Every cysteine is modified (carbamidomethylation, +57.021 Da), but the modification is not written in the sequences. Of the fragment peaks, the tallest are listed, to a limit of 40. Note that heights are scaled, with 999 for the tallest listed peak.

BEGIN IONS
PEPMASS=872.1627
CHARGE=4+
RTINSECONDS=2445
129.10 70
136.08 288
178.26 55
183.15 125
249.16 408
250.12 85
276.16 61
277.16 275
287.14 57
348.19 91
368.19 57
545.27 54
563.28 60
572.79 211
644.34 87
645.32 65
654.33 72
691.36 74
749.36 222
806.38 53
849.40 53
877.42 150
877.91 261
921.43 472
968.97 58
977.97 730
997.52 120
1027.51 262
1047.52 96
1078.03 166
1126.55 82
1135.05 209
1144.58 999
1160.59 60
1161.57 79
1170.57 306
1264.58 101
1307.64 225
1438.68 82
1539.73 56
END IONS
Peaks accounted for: b6 = 749.36; a2 = 250.12; Y immonium = 136.08
Call: NYKNTQPIM(+15.99)NTN(+0.98)GSYFVYSKLNVQKSNWE as its M+1 isotope (35%); or NYKNTQPIM(+15.99)N(+0.98)TNGSYFVYSKLNVQKSNWE as its M+1 isotope (5%); or NYKNTQPIM(+15.99)NTNGSYFVYSKLN(+0.98)VQKSNWE as its M+1 isotope (5%); or NYKNTQPIM(+15.99)NTNGSYFVYSKLNVQKSN(+0.98)WE as its M+1 isotope (5%)
Measured neutral mass: 3484.622 Da (M+1 peak)

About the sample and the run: The sample derives from Homo sapiens. Recorded for this sample: material: cell lysate affinity pull-down; extract: anti-HA pull-down. The peptides result from digestion with Glu-C. Instrument = Orbitrap Fusion Lumos; fragmentation = HCD.